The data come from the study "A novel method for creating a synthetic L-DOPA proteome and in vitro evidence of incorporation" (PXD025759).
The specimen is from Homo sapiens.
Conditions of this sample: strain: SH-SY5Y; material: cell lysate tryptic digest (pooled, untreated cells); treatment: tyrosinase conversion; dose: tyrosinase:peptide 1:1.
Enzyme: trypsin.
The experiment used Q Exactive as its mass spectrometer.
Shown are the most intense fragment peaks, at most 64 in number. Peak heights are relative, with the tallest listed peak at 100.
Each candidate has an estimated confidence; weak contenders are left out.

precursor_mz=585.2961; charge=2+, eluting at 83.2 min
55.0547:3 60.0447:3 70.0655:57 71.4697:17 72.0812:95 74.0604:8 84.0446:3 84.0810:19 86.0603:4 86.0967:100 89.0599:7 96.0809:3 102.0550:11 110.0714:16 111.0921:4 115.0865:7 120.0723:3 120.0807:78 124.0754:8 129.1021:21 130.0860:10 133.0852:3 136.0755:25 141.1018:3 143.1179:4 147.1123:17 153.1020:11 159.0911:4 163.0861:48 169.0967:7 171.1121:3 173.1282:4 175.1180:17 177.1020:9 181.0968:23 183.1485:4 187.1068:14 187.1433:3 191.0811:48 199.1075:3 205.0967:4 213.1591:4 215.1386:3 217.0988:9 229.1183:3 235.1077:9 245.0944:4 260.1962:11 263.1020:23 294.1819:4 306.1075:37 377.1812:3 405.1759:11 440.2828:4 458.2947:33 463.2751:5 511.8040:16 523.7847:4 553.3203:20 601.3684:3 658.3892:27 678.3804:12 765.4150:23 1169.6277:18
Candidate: [+43.0058]-FDVSGYPTIK
Probability: 0.45
Could also be: [+43.0058]-FDVSGYPTLK - 0.45
Neutral mass: 1168.578 Da
Ions assigned (best match):
imm(S)	60.0447
imm(P)	70.0655
imm(V)	72.0812
imm(T)	74.0604
imm(K-17)	84.0810
imm(L/I)	86.0967
imm(F)	120.0807
y1-18	129.1021
y1-17	130.0860
imm(Y)	136.0755
y1	147.1123
a1	163.0861
internal VS-18	169.0967
internal PT-28	171.1121
internal PT-18	181.0968
internal VS	187.1068
internal TI-28	187.1433
b1	191.0811
internal PT	199.1075
internal TI	215.1386
y2	260.1962
b2	306.1075
a3	377.1812
b3	405.1759
y4-18	440.2828
y4	458.2947
y6	678.3804
y7	765.4150